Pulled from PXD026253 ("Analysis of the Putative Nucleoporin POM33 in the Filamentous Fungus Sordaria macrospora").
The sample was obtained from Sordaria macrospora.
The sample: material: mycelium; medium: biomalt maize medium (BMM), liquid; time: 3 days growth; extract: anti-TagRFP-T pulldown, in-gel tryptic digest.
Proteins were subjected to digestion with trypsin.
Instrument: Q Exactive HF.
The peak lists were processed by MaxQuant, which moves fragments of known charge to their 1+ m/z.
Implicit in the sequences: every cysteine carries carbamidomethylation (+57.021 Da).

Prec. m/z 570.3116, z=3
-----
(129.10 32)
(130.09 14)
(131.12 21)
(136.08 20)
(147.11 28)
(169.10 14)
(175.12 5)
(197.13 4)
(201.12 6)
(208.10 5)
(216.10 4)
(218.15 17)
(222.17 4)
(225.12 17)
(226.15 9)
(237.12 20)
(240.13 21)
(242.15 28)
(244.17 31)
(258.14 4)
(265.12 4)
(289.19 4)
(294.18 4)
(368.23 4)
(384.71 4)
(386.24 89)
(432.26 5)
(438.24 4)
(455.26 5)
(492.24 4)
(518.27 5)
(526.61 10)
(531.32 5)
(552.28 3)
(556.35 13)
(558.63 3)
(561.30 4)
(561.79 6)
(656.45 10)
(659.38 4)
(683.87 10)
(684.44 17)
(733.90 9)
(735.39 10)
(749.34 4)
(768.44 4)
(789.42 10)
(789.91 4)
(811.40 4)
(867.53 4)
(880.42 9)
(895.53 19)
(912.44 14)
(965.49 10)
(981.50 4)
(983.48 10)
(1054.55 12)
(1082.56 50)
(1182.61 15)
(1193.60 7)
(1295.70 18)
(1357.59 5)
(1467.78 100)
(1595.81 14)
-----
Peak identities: 147.11 is y1 +K; 218.15 is y2 +A; 289.19 is y3 +A; 386.24 is y4 +P; 556.35 is y6 +AV; 768.44 is y8 +PN[+0.9840]; 384.71 is y8^2; 1182.61 is y11 +ERE; 1295.70 is y12 +L; 683.87 is y13^2 +A; 1467.78 is y14 +T; 242.15 is b2 +IQ; 129.10 is y1-H2O; 130.09 is y1-NH3; 201.12 is y2-NH3; 368.23 is y4-H2O; 789.42 is y15-H2O^2; 789.91 is y15-NH3^2; 225.12 is b2-NH3; 169.10 is int(PA); 197.13 is int(VP); 240.13 is int(PAA)
Matches:
1) IQTALEREPN[+0.9840]AVPAAK: 98%
Modified residues: deamidation on N10 | Molecular formula: C74H125N21O25 | Calculated monoisotopic mass: 1707.9155 Da | Cleavages seen: 10 of 15 | Protein: Acetyltransferase component of pyruvate dehydrogenase complex (SMACR_09047, A0A8S8ZK53) | Protein positions: 168-183 | Taxon: Sordaria macrospora